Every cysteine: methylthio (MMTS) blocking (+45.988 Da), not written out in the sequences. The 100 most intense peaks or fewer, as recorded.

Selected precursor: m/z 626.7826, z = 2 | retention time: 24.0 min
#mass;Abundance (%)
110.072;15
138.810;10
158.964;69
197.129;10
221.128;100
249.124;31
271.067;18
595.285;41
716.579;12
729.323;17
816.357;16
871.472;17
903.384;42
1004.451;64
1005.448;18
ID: TFTSSSSNHER (prob. 90%)
Molecular formula: C50H77N17O21
Monoisotopic mass: 1251.5480 Da
Error: +2.1 ppm
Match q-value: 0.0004
Protein's organism: Saccharomyces cerevisiae
Ions assigned: 221.128 [a2]; 1004.451 [y9]; 903.384 [y8]; 249.124 [b2]; 1005.448 [y9 isotope]; 729.323 [y6]; 816.357 [y7]; 110.072 [imm(H)]

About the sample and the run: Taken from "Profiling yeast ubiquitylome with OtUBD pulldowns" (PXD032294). Sample origin: Saccharomyces cerevisiae. The study tests an affinity resin built from a high-affinity ubiquitin-binding domain (OtUBD) for enriching ubiquitylated proteins from budding yeast lysates. One experiment compares OtUBD resin with a control resin under native and denaturing lysis. A second compares OtUBD-enriched ubiquitylomes of wild-type yeast with E3 ligase deletion strains (bre1Δ, pib1Δ) by label-free quantitation. Sample details: material: whole cell lysate, affinity pulldown eluate; medium: YPD; time: mid-exponential phase. Enzyme used for proteolysis: trypsin. The experiment used Q Exactive as its mass spectrometer.